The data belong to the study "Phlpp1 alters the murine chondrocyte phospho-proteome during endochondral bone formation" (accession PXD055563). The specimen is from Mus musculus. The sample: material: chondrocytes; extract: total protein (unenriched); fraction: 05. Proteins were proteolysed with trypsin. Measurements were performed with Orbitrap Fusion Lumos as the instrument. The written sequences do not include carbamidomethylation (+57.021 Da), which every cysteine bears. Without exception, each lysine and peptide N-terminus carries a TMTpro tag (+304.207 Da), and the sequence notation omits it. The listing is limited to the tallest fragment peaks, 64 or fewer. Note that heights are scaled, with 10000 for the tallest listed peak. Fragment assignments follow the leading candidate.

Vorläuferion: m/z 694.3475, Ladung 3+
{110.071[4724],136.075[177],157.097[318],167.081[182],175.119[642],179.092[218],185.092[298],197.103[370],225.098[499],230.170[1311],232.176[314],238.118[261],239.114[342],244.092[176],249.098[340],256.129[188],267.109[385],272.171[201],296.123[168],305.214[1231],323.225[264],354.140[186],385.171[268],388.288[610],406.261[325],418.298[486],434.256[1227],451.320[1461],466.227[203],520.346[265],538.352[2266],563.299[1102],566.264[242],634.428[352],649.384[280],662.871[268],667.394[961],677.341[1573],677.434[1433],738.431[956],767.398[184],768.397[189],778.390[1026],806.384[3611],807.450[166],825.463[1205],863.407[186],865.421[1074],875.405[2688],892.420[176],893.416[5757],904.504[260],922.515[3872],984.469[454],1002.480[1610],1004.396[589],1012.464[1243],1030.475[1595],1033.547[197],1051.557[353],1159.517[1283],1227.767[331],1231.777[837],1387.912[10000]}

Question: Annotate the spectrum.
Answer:
* 451.320 = y1
* 538.352 = y2
* 667.394 = y3
* 738.431 = y4
* 825.463 = y5
* 922.515 = y6
* 1051.557 = y7
* 434.256 = b1
* 563.299 = b2
* 677.341 = b3
* 806.384 = b4
* 893.416 = b5
* 1030.475 = b6
* 1159.517 = b7
* 520.346 = y2-H2O
* 649.384 = y3-H2O
* 807.450 = y5-H2O
* 904.504 = y6-H2O
* 1033.547 = y7-H2O
* 875.405 = b5-H2O
* 1012.464 = b6-H2O
* 406.261 = a1
* 778.390 = a4
* 865.421 = a5
* 1002.480 = a6
* 157.097 = PS-CO internal
* 167.081 = PS-H2O internal
* 185.092 = PS internal
* 197.103 = SH-CO internal
* 225.098 = SH internal
* 238.118 = PSA-H2O internal
* 239.114 = HE-CO internal
* 244.092 = EN internal
* 249.098 = HE-H2O internal
* 256.129 = PSA internal
* 267.109 = HE internal
* 354.140 = ESH internal
* 385.171 = EPSA internal
* 110.071 = Imm-H
* 305.214 = tag ion

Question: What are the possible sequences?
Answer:
* EENESHEPSAESK [99%]

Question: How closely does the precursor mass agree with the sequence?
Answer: The computed m/z is 694.3475; the error is therefore 0.0 ppm.

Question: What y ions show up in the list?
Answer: y1, y2, y3, y4, y5, y6 and y7.